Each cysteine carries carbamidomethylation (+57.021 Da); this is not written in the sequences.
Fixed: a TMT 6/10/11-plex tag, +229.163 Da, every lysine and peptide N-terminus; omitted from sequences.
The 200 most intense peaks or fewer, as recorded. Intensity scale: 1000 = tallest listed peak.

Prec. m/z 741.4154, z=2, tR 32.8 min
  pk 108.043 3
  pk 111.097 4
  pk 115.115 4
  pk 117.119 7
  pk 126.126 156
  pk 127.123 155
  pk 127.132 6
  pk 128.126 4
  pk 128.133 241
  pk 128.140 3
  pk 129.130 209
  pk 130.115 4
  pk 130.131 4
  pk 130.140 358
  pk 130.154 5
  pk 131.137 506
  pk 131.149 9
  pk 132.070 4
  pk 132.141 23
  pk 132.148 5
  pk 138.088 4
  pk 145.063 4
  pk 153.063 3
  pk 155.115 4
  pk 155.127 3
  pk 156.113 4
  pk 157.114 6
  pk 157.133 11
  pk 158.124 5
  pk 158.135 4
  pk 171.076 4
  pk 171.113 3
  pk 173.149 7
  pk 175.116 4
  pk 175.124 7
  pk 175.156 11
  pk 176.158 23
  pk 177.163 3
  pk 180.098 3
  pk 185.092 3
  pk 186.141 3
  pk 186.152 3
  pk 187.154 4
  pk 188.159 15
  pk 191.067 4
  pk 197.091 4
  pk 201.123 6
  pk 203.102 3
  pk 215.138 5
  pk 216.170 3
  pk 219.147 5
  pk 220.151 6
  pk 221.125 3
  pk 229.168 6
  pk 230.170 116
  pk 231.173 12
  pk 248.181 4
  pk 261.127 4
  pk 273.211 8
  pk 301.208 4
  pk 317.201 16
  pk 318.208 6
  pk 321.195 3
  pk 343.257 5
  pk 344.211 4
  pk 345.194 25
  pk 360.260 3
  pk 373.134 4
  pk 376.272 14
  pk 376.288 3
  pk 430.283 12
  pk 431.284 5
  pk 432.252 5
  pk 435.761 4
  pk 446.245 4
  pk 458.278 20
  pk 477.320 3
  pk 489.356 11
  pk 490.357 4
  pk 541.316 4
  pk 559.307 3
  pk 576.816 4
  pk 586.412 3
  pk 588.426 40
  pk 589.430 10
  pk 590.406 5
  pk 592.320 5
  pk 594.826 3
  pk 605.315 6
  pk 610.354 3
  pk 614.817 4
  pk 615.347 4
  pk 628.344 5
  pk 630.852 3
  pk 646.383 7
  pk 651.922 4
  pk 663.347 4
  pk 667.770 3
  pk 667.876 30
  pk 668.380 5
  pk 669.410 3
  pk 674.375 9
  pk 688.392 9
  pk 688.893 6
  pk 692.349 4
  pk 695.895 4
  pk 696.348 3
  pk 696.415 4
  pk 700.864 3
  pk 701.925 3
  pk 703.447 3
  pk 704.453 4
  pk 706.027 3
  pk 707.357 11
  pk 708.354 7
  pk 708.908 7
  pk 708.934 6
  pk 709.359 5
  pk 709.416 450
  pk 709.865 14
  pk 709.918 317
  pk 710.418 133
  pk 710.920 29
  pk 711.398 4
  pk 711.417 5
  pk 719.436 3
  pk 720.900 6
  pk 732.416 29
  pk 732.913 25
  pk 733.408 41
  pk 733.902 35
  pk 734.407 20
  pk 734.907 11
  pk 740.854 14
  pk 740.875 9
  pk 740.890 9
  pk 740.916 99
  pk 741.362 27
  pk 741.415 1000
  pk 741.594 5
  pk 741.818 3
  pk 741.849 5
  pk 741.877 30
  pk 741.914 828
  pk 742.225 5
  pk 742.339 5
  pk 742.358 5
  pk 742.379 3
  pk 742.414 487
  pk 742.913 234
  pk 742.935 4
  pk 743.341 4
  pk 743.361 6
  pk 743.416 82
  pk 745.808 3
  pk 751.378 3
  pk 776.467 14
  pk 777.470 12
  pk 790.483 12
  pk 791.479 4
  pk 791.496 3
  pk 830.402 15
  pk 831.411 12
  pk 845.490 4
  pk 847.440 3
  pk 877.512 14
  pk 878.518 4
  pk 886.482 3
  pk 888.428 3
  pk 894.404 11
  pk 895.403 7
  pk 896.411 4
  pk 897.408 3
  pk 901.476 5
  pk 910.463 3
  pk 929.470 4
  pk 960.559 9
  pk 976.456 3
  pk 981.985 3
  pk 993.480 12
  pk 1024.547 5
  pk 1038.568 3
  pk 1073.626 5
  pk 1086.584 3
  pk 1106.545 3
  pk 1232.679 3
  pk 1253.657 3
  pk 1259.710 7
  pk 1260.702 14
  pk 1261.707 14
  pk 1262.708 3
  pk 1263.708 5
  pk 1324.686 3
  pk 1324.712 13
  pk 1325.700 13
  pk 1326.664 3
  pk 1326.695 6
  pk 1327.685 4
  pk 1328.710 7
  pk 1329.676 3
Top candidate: DLM[+15.9949]SSDVLK
Certainty: 0.99
Modifications: oxidation on M3
Precursor error: -3.4 ppm
Share of listed intensity explained: 61%
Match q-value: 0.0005
Measured neutral mass: 1480.816 Da
Matched peaks:
126.126: tag reporter
127.123: tag reporter
127.132: tag reporter
128.126: tag reporter
128.133: tag reporter
128.140: tag reporter
129.130: tag reporter
130.131: tag reporter
130.140: tag reporter
131.137: tag reporter
131.149: tag reporter
132.141: tag reporter M+1
230.170: tag ion
231.173: tag ion M+1
317.201: a1
345.194: b1
376.272: y1
430.283: a2
431.284: a2 M+1
458.278: b2
489.356: y2
490.357: y2 M+1
541.316: b3-CH4SO
588.426: y3
589.430: y3 M+1
605.315: b3
628.344: b4-CH4SO
692.349: b4
703.447: y4
709.416: parent-CH4SO 2+
709.918: parent-CH4SO 2+ M+1
710.418: parent-CH4SO 2+ M+2
710.920: parent-CH4SO 2+ M+3
732.416: parent-H2O 2+
732.913: parent-H2O 2+ M+1
733.408: parent-H2O 2+ M+2
741.415: parent 2+
790.483: y5
830.402: b6-CH4SO
831.411: b6-CH4SO M+1
877.512: y6
878.518: y6 M+1
894.404: b6
895.403: b6 M+1
896.411: b6 M+2
897.408: b6 M+3
929.470: b7-CH4SO
993.480: b7
1024.547: y7
1106.545: b8

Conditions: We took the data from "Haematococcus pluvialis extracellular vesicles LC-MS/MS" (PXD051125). Sample conditions: organism: Haematococcus pluvialis; material: extracellular vesicles from culture medium; treatment: high light (350 µmol/m2/s) and sodium acetate (45 mM) stress; extract: exosome protein extraction kit, tryptic peptides; method: TMT labelling, HPLC fractionation, LC-MS/MS. Protease used: trypsin.